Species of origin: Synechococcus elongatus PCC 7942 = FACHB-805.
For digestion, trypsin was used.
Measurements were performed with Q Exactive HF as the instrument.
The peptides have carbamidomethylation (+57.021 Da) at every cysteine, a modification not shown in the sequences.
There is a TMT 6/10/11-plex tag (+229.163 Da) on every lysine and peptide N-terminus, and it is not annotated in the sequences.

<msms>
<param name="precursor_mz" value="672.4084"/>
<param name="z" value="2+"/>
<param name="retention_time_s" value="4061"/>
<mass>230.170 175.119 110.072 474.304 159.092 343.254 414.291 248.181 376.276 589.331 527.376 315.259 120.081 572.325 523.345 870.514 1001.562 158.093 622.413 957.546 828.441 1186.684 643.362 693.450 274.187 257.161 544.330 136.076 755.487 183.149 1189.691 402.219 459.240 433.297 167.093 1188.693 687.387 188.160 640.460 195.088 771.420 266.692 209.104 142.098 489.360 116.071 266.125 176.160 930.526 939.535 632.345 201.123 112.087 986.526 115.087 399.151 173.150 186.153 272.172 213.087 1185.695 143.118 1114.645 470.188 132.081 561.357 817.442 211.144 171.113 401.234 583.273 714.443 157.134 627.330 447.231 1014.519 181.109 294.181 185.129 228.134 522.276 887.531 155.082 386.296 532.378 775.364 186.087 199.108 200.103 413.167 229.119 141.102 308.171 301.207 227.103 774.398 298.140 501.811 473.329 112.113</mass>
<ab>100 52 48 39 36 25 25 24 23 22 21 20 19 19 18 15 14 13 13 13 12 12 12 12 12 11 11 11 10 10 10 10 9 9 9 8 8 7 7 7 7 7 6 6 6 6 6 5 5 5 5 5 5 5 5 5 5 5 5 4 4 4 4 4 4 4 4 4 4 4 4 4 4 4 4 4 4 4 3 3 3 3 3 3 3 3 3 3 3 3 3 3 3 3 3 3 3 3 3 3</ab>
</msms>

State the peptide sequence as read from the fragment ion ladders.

Precursor (2+) at m/z 672.4084: neutral mass 1342.802 Da.

y ladder (C-terminus first), start = water + proton (19.018):
y1 175.119: +156.101 = R
y2 274.187: +99.068 = V
y4 474.304: +200.117 = tentatively L/I + S, or T + V, order unknown
y5 589.331: +115.027 = D
y7 817.442: +228.111 = tentatively D + L/I, or E + V, or M + P, order unknown
y8 930.526: +113.084 = L/I
y9 1001.562: +71.036 = A
Last y -> MH+ (whole peptide): 342.25 = L/I with the terminal +229.16

b ladder from the N-terminus, baseline proton = 1.007:
b1 343.254: +342.247 = L/I with the terminal +229.16
b2 414.291: +71.037 = A
b3 527.376: +113.085 = L/I
b4 640.460: +113.084 = L/I
b5 755.487: +115.027 = D
b6 870.514: +115.027 = D
b7 957.546: +87.032 = S
What is left from the last b ion to MH+ less water: 368.25 = a gap, not read here

From b 957.546, y 274.187 and the neutral mass: 113.08 = L/I

The assignment is IAIIDDSIVR, and calculation gives its mass as 1342.802 Da. Caveat: nothing in these steps tells L from I.

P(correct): 99%
Peak annotations: 230.170 is intact tag, 175.119 is y1, 474.304 is y4, 343.254 is b1, 414.291 is b2, 589.331 is y5, 527.376 is b3, 315.259 is a1, 870.514 is b6, 1001.562 is y9, 158.093 is y1-NH3, 957.546 is b7, 274.187 is y2, 257.161 is y2-NH3, 755.487 is b5, 640.460 is b4, 930.526 is y8, 939.535 is b7-H2O, 112.087 is R-NH3 immonium, 817.442 is y7, 386.296 is a2